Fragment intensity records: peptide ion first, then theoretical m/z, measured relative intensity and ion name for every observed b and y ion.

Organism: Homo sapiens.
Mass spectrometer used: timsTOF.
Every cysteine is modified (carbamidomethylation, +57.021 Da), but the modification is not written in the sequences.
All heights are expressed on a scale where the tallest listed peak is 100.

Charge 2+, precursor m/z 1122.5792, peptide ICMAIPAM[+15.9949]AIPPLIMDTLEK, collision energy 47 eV
```
405.162 ... 53% "b(3)"
476.200 ... 34% "b(4)"
589.284 ... 100% "b(5)"
849.439 ... 33% "y(7)"
1088.530 ... 24% "b(10)"
1156.628 ... 16% "y(10)"
1508.804 ... 24% "b(14)"
1655.875 ... 25% "y(15)"
```

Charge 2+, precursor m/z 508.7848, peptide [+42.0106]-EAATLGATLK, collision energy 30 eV
```
260.197 ... 100% "y(2)"
314.135 ... 47% "b(3)"
361.245 ... 34% "y(3)"
432.282 ... 65% "y(4)"
489.303 ... 63% "y(5)"
703.435 ... 46% "y(7)"
774.472 ... 44% "y(8)"
```

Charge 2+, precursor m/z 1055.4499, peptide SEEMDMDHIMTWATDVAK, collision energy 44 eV
```
346.124 ... 53% "b(3)"
533.293 ... 60% "y(5)"
592.192 ... 85% "b(5)"
604.330 ... 38% "y(6)"
723.232 ... 48% "b(6)"
838.259 ... 100% "b(7)"
1022.498 ... 42% "y(9)"
1088.402 ... 21% "b(9)"
1272.641 ... 53% "y(11)"
1320.490 ... 36% "b(11)"
1387.667 ... 97% "y(12)"
```